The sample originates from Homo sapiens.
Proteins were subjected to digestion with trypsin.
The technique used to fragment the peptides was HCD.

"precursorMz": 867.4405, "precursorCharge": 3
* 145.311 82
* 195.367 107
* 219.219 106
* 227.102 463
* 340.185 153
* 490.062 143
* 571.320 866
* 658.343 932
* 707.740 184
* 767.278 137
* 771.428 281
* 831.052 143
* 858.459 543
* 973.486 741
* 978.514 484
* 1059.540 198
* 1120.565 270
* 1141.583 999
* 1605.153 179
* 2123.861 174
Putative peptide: GYVNFRLQYPELFDSLSPEAVR (prob. 90%)
Mods: none; Elemental formula: C120H178N30O35; Error: -2.9 ppm; Matched intensity: 80%; Cleavages seen: 8 of 21; From protein: Retinaldehyde-binding protein 1 (RLBP1, P12271); Protein's organism: Homo sapiens; Neutral mass: 2599.300 Da; Stretches of unproven order: G1-Q8, P10-L12, P18-R22
Fragment ions:
- b9, 1141.583
- y6, 658.343
- y5, 571.320
- y9, 973.486
- y8, 858.459
- b8, 978.514
- internal PE, 227.102
- y7, 771.428
- y10, 1120.565
- internal PEL, 340.185